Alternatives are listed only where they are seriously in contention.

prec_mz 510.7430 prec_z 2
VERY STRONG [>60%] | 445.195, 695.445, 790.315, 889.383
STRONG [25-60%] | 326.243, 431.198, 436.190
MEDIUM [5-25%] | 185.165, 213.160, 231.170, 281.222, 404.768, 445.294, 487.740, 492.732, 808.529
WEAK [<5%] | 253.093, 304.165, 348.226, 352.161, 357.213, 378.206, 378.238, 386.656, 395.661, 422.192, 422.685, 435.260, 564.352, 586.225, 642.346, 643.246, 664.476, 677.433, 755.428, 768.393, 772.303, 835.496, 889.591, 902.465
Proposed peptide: DHEGFGFVL
Certainty: 0.99
Lower-ranked matches: none found
Modified residues: none
Elemental formula: C48H65N11O14
Monoisotopic mass: 1019.4712 Da
Mass error: +0.2 ppm
Bond coverage: 5 of 8
Source protein: SH3 and multiple ankyrin repeat domains protein 3 (SHANK3, Q9BYB0)
Taxon: Homo sapiens
Peak identities: y2 at 231.170; b2 at 253.093; GFV internal at 304.165; y3 at 378.238; b7-18^2 at 386.656; b7^2 at 395.661; y4 at 435.260; b8-18^2 at 436.190; b8^2 at 445.195; b5 at 586.225; b6 at 643.246; y7 at 768.393; b7-18 at 772.303; b7 at 790.315; b8 at 889.383
Looks chimeric with: VLIPKLPQL (2+), giving b2 at 213.160; b3 at 326.243; y3 at 357.213; b6 at 664.476; y6 at 695.445; y7 at 808.529; b8 at 889.591

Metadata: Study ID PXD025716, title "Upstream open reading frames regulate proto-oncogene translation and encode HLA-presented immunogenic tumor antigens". Origin (species): Homo sapiens. Recorded for this sample: material: CD34-enriched hematopoietic progenitor cells from mobilized blood; clinical group: benign (no hematological malignancy); extract: HLA class I peptides (W6/32 immunoaffinity); method: nano-LC-MS/MS, Orbitrap Fusion Lumos, CID, positive. Peptides analyzed as is, no protease digest. Fragmentation type: CID.